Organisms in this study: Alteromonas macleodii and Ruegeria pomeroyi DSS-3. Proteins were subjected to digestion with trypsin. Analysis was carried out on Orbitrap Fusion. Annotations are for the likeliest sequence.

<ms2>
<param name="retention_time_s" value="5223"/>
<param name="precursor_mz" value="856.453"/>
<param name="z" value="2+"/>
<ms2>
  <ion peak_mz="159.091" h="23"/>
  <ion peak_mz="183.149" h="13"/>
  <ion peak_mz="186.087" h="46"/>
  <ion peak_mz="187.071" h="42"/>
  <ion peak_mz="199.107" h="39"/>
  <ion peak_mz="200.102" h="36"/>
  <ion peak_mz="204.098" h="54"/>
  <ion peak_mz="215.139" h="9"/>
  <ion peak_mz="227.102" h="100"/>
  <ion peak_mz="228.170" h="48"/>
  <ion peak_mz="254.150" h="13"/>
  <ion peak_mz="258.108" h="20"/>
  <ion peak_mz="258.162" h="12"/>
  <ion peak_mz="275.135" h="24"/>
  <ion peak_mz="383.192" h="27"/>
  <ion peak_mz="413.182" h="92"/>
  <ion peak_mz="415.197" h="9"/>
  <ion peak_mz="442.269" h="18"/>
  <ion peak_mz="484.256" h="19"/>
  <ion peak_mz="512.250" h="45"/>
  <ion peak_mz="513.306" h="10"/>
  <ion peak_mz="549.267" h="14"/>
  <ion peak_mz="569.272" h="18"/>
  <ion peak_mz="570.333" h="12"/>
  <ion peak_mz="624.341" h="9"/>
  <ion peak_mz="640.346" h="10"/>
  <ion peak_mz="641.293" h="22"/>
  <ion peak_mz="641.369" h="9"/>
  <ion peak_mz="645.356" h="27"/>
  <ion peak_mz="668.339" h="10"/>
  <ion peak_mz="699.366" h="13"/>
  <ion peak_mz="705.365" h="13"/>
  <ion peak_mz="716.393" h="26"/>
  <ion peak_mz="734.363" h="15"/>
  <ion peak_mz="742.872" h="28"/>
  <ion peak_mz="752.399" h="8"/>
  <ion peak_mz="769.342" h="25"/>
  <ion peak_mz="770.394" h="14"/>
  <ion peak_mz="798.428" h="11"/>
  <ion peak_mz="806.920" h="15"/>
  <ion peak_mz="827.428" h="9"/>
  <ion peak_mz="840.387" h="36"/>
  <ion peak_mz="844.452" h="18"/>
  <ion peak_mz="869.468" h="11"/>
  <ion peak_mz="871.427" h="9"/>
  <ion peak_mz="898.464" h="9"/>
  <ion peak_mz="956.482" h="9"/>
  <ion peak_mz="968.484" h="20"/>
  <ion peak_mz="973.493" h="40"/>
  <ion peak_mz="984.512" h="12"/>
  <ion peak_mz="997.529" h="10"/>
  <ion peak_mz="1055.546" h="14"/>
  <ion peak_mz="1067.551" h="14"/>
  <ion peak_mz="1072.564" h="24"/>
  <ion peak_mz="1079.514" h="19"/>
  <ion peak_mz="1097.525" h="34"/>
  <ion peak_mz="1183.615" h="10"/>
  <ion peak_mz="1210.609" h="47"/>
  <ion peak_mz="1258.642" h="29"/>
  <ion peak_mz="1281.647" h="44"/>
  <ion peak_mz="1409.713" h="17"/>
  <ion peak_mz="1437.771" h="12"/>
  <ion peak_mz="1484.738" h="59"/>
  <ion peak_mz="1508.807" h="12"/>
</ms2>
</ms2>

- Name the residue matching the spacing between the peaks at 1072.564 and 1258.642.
  The step is 186.078; tryptophan (W) has residue mass 186.079 and matches it.

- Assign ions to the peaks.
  [(204.10, "y2"), (275.14, "y3"), (645.36, "y6"), (716.39, "y7"), (844.45, "y8"), (973.49, "y9"), (1072.56, "y10"), (1258.64, "y11"), (1484.74, "y13"), (742.87, "y13²⁺"), (806.92, "y14²⁺"), (228.17, "b2"), (640.35, "b5"), (1067.55, "b9"), (1437.77, "b12"), (1508.81, "b13"), (186.09, "y2-H2O"), (187.07, "y2-NH3"), (258.11, "y3-NH3"), (699.37, "y7-NH3"), (827.43, "y8-NH3"), (734.36, "y13-NH3²⁺"), (413.18, "int. PEW"), (415.20, "int. EWV"), (442.27, "int. AKEL"), (512.25, "int. PEWV"), (641.29, "int. PEWVE"), (159.09, "imm W")]

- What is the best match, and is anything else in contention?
    VKPEWVEQAKELAQG (99%)

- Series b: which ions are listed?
  b2, b5, b9, b12 and b13.